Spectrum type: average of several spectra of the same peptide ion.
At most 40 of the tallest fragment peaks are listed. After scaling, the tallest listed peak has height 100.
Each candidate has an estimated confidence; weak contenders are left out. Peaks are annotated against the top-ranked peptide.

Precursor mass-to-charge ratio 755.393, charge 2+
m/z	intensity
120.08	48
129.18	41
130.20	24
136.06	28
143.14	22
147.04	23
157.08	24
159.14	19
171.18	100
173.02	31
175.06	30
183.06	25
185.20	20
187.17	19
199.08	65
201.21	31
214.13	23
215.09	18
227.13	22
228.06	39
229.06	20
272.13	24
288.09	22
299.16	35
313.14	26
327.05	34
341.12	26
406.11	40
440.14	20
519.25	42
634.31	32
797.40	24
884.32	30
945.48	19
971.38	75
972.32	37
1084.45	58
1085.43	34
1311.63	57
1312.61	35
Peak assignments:
ion	m/z
y1	147.04
y4	406.11
y5	519.25
y6	634.31
y7	797.40
y8	884.32
y9	971.38
y10	1084.45
y13	1311.63
b2	199.08
b4	313.14
a2	171.18
a3	228.06
imm(Y)	136.06
y9 M+1	972.32
y10 M+1	1085.43
y13 M+1	1312.61
First choice: VVGGLLSSYDLSGDK - secure, 99%
Theoretical neutral mass: 1508.7722 Da; Residues whose order the peaks leave open: S12-D14

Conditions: The sample is from Zea mays. Fragmentation method: HCD. MS2 resolution: low (0.5 m/z tolerance).